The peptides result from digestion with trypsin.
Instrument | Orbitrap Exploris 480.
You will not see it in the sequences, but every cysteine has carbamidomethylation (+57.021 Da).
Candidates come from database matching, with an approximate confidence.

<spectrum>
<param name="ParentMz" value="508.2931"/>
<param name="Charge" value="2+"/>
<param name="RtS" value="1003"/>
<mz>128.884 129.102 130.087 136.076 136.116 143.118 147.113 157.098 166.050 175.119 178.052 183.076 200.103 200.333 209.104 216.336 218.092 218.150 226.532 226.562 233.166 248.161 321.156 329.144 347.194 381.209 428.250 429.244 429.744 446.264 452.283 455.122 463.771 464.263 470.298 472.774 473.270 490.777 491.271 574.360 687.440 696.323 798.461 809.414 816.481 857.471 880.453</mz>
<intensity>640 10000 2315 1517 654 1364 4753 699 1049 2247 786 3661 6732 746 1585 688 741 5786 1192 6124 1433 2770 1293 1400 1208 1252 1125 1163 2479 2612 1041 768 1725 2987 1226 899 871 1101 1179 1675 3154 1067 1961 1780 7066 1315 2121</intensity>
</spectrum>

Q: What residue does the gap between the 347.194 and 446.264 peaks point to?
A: Delta = 99.070; match: valine (V) (residue mass 99.068).

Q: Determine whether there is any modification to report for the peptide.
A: No, none to report.

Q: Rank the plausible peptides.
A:
- AQELKVEAK (confidence 99%)

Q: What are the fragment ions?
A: y1 (147.113), y2 (218.150), y3 (347.194), y4 (446.264), y5 (574.360), y6 (687.440), y7 (816.481), y8²⁺ (472.774), b2 (200.103), b3 (329.144), y1-H2O (129.102), y1-NH3 (130.087), y4-H2O (428.250), y8-H2O²⁺ (463.771), y8-NH3²⁺ (464.263), b2-NH3 (183.076), internal-ELKV (470.298)